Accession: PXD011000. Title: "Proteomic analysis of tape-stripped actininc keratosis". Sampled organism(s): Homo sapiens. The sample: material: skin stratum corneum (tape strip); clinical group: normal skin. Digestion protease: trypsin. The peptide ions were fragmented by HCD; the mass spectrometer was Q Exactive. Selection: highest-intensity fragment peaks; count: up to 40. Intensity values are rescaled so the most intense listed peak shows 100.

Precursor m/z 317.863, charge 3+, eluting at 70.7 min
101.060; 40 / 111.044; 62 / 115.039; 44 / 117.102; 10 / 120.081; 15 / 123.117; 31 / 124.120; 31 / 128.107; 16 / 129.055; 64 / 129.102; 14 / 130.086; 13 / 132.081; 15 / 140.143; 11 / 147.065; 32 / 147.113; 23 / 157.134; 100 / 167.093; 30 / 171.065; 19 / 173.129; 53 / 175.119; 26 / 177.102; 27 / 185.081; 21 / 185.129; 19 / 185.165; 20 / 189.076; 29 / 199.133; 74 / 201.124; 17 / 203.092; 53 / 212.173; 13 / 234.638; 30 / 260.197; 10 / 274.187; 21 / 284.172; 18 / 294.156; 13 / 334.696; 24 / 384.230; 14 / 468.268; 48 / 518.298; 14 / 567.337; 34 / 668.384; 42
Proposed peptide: ALVTVH(cam)VR (high)
PTMs: carbamidomethylation on H6; Elemental formula: C42H74N14O11; Bonds covered: 6 of 7; Protein: Desmocollin-3 (DSC3, Q14574); Protein positions: 456-463; Protein's organism: Homo sapiens; Measured neutral mass: 950.567 Da; Order not fixed by the main ion series: A1-L2
Ion assignments: a_2 = 157.134; y_1 = 175.119; b_2 = 185.129; y_3^2 = 234.638; y_2 = 274.187; y_4^2 = 284.172; y_5^2 = 334.696; y_6^2 = 384.230; y_3 = 468.268; y_4 = 567.337; y_5 = 668.384